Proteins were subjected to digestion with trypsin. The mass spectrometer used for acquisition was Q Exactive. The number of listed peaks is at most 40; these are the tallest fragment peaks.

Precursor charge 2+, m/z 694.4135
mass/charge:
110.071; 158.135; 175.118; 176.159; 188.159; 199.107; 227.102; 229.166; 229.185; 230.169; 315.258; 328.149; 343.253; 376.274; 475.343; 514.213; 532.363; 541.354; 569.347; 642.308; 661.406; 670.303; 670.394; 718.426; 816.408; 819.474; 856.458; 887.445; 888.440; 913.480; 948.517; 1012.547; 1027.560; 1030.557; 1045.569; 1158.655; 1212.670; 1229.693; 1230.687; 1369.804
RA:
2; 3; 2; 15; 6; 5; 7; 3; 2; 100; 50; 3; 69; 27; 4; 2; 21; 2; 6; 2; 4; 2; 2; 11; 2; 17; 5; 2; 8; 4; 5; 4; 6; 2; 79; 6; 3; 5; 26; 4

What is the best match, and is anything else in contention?
  [TMT6plex]-LPETGEGVK[TMT6plex] [secure]

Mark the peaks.
199.11: int PE-CO, 227.10: int PE, 230.17: cleaved tag, 315.26: a1, 328.15: int PET, 343.25: b1, 376.27: y1, 475.34: y2, 514.21: int PETGE, 532.36: y3, 541.35: a3, 569.35: b3, 661.41: y4, 670.39: b4, 718.43: y5, 819.47: y6, 856.46: b6, 913.48: b7, 948.52: y7, 1012.55: b8, 1027.56: y8-H2O, 1045.57: y8